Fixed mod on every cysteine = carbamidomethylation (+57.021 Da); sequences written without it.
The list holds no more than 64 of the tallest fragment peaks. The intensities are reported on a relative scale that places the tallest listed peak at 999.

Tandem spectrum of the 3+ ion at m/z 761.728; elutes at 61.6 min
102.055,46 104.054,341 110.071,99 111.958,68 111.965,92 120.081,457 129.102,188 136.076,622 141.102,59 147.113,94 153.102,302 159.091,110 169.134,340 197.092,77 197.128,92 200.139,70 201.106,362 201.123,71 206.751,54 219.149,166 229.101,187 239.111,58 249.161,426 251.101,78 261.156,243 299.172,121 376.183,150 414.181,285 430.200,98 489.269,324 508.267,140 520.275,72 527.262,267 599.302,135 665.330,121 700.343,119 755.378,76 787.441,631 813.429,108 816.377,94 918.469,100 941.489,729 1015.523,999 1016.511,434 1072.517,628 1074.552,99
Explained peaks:
  147.113 y1
  261.156 y3
  376.183 y4
  489.269 y5
  787.441 y8
  918.469 y9
  1015.523 y10
  508.267 y10^2
  599.302 b6
  700.343 b7
  813.429 b8
  941.489 b9
  1072.517 b10
  129.102 y1-18
  249.161 a2
  169.134 int PV-28
  197.128 int PV
  201.106 int MP-28
  229.101 int MP
  299.172 int ANI
  414.181 int PMAN
  527.262 int PMANI
  104.054 M immonium
  110.071 H immonium
  136.076 Y immonium
First choice: YLGGAHTLQMPVPMANIIN[Deamidated]GGK [0.99]
Mods: deamidation on N19 | Matched intensity: 74% | Backbone bonds with an ion: 12 of 21 | Measured neutral mass: 2282.162 Da

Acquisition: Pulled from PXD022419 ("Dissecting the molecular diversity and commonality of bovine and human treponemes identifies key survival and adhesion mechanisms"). Conditions of this sample: organism: Treponema pedis; material: cell pellet. Digestion of the proteins employed trypsin. The instrument was Q Exactive.